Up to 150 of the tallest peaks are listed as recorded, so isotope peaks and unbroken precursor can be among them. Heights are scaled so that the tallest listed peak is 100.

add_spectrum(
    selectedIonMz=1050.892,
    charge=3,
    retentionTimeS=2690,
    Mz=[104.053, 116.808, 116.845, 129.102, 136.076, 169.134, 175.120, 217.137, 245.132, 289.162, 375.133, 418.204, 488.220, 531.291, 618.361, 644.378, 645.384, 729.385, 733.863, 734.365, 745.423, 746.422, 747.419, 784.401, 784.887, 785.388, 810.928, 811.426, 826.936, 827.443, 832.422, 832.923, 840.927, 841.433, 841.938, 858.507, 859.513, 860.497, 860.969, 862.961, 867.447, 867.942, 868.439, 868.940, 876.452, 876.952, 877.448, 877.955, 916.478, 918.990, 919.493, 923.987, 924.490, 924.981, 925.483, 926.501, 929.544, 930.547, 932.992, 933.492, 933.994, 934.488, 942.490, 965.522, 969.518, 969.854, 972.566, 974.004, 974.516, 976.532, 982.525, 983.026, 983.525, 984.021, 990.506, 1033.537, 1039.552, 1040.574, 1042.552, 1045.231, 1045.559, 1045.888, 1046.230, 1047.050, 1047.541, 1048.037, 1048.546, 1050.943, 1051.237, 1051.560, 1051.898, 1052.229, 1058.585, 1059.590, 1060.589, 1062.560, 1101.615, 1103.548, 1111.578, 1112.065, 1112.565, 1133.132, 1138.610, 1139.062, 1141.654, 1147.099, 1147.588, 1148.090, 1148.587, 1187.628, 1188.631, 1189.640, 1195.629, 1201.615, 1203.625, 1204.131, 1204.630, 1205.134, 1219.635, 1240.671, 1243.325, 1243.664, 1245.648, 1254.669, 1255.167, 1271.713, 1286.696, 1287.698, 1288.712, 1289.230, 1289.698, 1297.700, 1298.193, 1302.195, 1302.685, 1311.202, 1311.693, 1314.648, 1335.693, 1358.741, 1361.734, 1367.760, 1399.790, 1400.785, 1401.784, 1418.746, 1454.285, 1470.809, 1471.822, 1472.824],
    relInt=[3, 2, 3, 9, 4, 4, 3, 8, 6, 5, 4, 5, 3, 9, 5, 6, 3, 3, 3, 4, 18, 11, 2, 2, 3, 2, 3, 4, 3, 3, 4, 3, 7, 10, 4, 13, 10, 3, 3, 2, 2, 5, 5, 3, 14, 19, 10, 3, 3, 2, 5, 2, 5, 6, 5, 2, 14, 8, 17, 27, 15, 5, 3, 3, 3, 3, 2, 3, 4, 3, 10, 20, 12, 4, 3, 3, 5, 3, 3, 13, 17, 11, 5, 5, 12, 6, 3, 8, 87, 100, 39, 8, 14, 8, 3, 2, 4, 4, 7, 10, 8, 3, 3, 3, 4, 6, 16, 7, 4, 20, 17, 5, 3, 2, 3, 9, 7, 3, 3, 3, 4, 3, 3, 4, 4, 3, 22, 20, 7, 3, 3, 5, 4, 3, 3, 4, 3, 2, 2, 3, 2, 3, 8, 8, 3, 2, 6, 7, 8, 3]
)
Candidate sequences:
#1 LMANQNNTGKKHETLAIVEEALTIIENR, 99%
Explained intensity: 52%
Bond coverage: 16 of 27
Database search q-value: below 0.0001
Protein match: Small ribosomal subunit protein uS7 (rps7, Q6LXI3)
Residues: 59-86
Measured neutral mass: 3149.654 Da
Peak identities:
b17++ iso1: 933.492
y11: 1286.696
y10: 1187.628
y11 iso1: 1287.698
b18++ iso1: 983.026
b16++ iso1: 876.952
y6: 745.423
b17++: 932.992
parent-NH3+++ iso1: 1045.559
y10 iso1: 1188.631
b17++ iso2: 933.994
b16++: 876.452
y9: 1058.585
y8: 929.544
parent-NH3+++: 1045.231
y7: 858.507
b18++ iso2: 983.525
parent-NH3+++ iso2: 1045.888
y6 iso1: 746.422
b18++: 982.525
y7 iso1: 859.513
b16++ iso2: 877.448
b15++ iso1: 841.433
y4: 531.291
y12 iso1: 1400.785
y12: 1399.790
y9 iso1: 1059.590
a2: 217.137
y13 iso1: 1471.822
y8 iso1: 930.547
b15++: 840.927
y13: 1470.809
y11 iso2: 1288.712
b20++: 1111.578
y5: 644.378
b2: 245.132
b21++: 1147.099
y2: 289.162
b19++: 1047.050
b17-NH3++: 924.490
b16-NH3++ iso1: 868.439
y10 iso2: 1189.640
b17++ iso3: 934.488
b16-NH3++: 867.942
parent-NH3+++ iso3: 1046.230
y3: 418.204
b15-NH3++: 832.422
b15++ iso2: 841.938
b13++ iso1: 734.365
b18++ iso3: 984.021
b23-NH3++: 1245.648
y5 iso1: 645.384
b18-NH3++: 974.004
y1: 175.120
b25-NH3++: 1358.741
b13++: 733.863
b22++: 1203.625
y13 iso2: 1472.824
b24-NH3++: 1302.195
b16++ iso3: 877.955
b16-NH3++ iso2: 868.940
immonium M: 104.053
y9 iso2: 1060.589
y12 iso2: 1401.784
b15-NH3++ iso1: 832.923
y26+++: 969.518
y26+++ iso1: 969.854
y9-H2O: 1040.574
b17-H2O++: 923.987
y6 iso2: 747.419
b14++: 784.401
b16-H2O++: 867.447

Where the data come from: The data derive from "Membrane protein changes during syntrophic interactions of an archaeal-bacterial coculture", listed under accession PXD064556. Organisms in this study: Nitratidesulfovibrio vulgaris str. Hildenborough and Methanococcus maripaludis S2. Experimental condition: treatment: monoculture; material: whole cells; medium: CCMA medium, anaerobic, 37 °C; time: stationary phase. Digestion enzyme: trypsin. The instrument in this experiment was Orbitrap Exploris 480; ions were fragmented by HCD.